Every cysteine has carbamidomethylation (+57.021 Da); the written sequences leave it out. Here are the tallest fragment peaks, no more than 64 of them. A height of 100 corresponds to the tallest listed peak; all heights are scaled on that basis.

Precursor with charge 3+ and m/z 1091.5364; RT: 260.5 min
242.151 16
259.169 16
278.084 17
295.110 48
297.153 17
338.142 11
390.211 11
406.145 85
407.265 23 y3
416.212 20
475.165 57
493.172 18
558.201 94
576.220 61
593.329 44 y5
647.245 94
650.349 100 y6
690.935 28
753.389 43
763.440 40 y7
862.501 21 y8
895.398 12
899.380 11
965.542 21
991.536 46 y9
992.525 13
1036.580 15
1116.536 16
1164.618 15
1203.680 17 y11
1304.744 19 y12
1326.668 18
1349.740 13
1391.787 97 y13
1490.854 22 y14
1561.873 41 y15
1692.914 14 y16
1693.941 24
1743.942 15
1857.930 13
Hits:
#1 MFQSTAGSGGVQ[+0.9840]EDALMAVSTLVEVLGGEFLK: possible
#2 MFQ[+0.9840]STAGSGGVQEDALMAVSTLVEVLGGEFLK: unlikely
#3 MFQSTAGSGGVQEDALMAVSTLVEVLGGEFLK via the M+1 peak: unlikely
From protein: Importin subunit beta-1 (KPNB1, Q14974)
Protein's organism: Homo sapiens

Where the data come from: Taxonomy: Homo sapiens. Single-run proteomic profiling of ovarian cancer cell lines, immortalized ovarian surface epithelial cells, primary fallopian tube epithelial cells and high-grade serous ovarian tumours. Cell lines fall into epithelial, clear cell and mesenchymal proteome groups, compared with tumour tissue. The sample: material: high-grade serous ovarian tumour tissue; clinical group: high-grade serous ovarian cancer. Digestion was done with trypsin. Which fragmentation method? HCD.